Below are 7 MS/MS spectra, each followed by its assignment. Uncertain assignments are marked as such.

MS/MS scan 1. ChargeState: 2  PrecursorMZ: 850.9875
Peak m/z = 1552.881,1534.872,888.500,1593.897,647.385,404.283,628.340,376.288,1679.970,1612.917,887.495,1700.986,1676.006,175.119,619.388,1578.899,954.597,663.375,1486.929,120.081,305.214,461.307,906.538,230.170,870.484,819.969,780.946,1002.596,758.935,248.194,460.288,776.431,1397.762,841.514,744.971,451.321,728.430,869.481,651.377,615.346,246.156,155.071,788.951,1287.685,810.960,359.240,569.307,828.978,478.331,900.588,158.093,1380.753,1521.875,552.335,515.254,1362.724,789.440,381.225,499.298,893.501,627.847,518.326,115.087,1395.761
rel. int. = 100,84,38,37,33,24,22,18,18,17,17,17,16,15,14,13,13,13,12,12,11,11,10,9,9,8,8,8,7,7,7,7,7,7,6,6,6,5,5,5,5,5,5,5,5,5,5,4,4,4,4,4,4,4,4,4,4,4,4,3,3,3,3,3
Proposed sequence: not identified

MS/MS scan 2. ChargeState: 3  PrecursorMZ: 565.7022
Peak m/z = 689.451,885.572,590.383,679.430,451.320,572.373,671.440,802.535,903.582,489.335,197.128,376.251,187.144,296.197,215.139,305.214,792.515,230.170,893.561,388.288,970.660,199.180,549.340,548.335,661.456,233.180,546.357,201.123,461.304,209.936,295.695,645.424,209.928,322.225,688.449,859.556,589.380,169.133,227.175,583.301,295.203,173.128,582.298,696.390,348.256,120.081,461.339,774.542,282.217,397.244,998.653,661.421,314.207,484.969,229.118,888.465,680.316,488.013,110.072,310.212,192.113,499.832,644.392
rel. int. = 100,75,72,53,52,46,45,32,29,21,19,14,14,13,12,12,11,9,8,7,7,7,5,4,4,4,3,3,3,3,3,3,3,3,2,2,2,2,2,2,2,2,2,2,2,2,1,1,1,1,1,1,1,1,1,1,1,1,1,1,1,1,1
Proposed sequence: not identified

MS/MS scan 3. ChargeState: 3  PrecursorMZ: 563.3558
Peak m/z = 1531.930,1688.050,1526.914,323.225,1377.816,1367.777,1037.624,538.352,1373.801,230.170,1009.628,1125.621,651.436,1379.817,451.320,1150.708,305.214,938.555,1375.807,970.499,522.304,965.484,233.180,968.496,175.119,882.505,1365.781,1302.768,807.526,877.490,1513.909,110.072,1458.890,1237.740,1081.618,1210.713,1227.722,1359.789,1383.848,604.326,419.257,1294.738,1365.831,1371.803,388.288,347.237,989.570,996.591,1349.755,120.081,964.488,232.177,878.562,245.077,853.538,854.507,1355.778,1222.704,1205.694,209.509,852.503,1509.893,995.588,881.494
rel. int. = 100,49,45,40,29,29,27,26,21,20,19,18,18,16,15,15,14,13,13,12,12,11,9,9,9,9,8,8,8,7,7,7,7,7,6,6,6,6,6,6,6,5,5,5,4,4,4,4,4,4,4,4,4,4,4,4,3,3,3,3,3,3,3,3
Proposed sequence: [TMTpro]-NK[TMTpro]ADLSK[TMTpro] - weak
Labelled peaks:
451.32 → y1
538.35 → y2
651.44 → y3
419.26 → b1
1037.62 → b4
1150.71 → b5
1237.74 → b6
1009.63 → a4
1688.05 → precursor
305.21 → whole tag

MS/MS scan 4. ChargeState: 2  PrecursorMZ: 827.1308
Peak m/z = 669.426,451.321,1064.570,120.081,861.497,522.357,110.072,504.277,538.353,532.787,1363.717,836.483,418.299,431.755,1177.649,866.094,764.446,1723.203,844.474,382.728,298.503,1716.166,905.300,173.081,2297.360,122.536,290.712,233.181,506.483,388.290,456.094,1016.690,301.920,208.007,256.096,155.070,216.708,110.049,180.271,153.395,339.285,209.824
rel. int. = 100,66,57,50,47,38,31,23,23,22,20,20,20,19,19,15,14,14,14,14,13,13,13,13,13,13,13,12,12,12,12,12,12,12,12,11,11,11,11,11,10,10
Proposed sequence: unidentified

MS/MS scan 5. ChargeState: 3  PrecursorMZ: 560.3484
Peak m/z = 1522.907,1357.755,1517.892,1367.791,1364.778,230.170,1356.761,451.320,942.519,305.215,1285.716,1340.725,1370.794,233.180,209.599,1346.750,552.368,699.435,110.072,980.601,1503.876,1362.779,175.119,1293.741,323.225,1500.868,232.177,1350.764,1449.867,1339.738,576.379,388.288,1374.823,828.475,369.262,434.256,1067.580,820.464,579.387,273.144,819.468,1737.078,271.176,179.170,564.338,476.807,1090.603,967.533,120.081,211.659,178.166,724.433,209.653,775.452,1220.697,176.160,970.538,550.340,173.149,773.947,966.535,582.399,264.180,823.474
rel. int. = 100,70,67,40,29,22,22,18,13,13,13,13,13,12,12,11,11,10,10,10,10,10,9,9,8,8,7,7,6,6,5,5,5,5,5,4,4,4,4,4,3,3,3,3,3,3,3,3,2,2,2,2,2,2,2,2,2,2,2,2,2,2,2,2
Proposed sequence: unassigned

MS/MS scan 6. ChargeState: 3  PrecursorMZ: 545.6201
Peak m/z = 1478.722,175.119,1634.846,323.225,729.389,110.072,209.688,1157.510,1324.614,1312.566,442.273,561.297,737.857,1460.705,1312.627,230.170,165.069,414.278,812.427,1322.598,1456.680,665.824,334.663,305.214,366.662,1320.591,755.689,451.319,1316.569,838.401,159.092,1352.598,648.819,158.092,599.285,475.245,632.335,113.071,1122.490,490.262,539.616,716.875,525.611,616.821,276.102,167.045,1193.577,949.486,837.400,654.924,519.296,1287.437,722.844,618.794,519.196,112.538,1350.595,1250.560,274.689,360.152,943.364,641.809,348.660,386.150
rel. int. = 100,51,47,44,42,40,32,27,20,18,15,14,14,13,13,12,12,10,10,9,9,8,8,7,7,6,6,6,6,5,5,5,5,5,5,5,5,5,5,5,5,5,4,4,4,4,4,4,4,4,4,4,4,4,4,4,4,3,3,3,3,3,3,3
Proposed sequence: unidentified

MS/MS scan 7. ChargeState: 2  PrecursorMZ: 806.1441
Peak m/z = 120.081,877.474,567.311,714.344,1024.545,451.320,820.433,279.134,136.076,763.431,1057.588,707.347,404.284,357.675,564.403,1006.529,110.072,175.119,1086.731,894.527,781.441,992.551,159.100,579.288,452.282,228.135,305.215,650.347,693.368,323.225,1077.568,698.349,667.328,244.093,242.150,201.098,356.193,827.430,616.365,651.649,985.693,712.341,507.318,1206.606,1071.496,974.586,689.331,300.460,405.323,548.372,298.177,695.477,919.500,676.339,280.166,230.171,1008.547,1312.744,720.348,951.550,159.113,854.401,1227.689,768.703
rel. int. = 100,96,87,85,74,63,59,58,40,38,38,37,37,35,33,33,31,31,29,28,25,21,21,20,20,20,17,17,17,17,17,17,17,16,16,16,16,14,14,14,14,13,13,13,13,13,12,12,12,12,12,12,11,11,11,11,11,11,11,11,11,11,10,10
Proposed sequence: no peptide assigned

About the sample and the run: organism=Python bivittatus. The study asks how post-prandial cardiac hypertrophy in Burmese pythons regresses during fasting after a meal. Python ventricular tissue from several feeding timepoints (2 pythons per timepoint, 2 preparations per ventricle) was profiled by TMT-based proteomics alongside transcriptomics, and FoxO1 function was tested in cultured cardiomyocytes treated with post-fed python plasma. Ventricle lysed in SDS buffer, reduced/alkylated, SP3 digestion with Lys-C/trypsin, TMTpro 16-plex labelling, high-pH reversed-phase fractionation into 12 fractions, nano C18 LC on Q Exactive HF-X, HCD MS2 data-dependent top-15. Peptides were generated by digestion with trypsin. What were the spectra measured on? Q Exactive HF-X. Peaks come from MaxQuant's processed lists, in which most multiply charged fragments are given as 1+.